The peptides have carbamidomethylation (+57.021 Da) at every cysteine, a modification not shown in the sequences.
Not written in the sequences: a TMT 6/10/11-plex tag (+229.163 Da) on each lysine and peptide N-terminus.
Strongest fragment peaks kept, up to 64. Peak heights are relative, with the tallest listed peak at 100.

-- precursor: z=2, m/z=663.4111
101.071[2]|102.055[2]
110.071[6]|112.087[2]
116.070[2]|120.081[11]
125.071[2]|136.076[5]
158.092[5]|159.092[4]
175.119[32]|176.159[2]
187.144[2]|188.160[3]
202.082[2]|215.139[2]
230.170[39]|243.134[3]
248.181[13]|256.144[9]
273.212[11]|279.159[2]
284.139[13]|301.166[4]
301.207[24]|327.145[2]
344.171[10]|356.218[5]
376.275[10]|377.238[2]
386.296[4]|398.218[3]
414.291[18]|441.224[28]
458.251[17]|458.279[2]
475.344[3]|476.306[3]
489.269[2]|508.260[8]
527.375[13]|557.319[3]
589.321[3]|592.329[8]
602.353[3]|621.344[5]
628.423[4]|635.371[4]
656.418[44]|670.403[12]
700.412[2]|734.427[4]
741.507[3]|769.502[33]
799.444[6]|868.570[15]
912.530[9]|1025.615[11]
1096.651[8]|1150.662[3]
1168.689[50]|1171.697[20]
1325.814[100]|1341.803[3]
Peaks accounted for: 175.119 -> y1, 458.251 -> y3, 557.319 -> y4, 670.403 -> y5, 799.444 -> y6, 912.530 -> y7, 1025.615 -> y8, 301.207 -> b1, 414.291 -> b2, 527.375 -> b3, 656.418 -> b4, 769.502 -> b5, 868.570 -> b6, 158.092 -> y1-NH3, 344.171 -> y2-NH3, 441.224 -> y3-NH3, 273.212 -> a1, 386.296 -> a2, 628.423 -> a4, 741.507 -> a5, 1325.814 -> p, 215.139 -> internal LE-CO, 243.134 -> internal LE, 256.144 -> internal PW-CO, 284.139 -> internal PW, 356.218 -> internal LLE, 102.055 -> imm E, 112.087 -> imm R-NH3, 159.092 -> imm W, 230.170 -> whole tag
Proposed sequence: ALLELVPWR (prob. 99%)
Modifications: only the fixed ones; Formula: C61[13C]4H105N14[15N]O14; Precursor error: +0.5 ppm; Backbone bonds with an ion: 7 of 8; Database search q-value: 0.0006; Residues whose order the peaks leave open: P7-W8

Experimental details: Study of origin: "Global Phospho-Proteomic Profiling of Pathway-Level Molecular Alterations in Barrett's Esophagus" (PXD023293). Sample species: Homo sapiens. Sample details: material: esophageal biopsy; multiplexed: Barrett's esophagus, paired adjacent normal and non-Barrett's control biopsies. Protein cleavage by trypsin. Instrument | Q Exactive HF-X. The software merged each recognised isotope cluster into one peak at charge 1.